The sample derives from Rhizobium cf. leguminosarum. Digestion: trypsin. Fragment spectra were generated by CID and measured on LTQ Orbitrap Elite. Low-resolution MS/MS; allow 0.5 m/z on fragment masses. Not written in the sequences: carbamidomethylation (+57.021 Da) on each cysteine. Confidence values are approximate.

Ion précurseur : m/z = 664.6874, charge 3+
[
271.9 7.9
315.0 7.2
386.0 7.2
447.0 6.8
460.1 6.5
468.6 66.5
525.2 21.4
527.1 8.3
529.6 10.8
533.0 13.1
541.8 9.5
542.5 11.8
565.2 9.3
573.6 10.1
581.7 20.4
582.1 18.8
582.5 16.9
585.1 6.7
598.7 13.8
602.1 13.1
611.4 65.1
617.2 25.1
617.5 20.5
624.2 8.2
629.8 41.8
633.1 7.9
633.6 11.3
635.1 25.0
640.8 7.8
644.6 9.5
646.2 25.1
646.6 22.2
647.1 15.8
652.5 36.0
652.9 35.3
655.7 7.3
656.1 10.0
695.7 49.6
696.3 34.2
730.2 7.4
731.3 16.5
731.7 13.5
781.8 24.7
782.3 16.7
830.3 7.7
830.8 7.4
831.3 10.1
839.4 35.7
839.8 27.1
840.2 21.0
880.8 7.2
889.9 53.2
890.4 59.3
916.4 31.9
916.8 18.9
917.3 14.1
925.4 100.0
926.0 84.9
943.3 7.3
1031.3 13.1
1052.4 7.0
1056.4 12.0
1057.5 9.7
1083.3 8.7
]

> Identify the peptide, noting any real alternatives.
AAATDTAVEIIPPEQGRPR
Confidence: confident, 99%
Alternatives: none

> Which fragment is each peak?
839.4  y7
525.2  y9++
581.7  y10++
646.6  y11++
695.7  y12++
731.3  y13++
782.3  y14++
839.8  y15++
890.4  y16++
925.4  y17++
315.0  b4
602.1  b7
830.3  b9
943.3  b10
1056.4  b11
1057.5  b11 13C

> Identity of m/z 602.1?
The ion observed at m/z 602.1 is b7. It represents the first 7 residues (AAATDTA), charge 1+.

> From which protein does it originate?
Multifunctional fusion protein (secD, A0A6P0B2J9, Rhizobium leguminosarum), residues 826 to 844; the same sequence is also encoded elsewhere (other genes: 1).

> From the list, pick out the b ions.
b4, b7, b9, b10 and b11.

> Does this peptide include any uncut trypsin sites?
Missed sites: 0.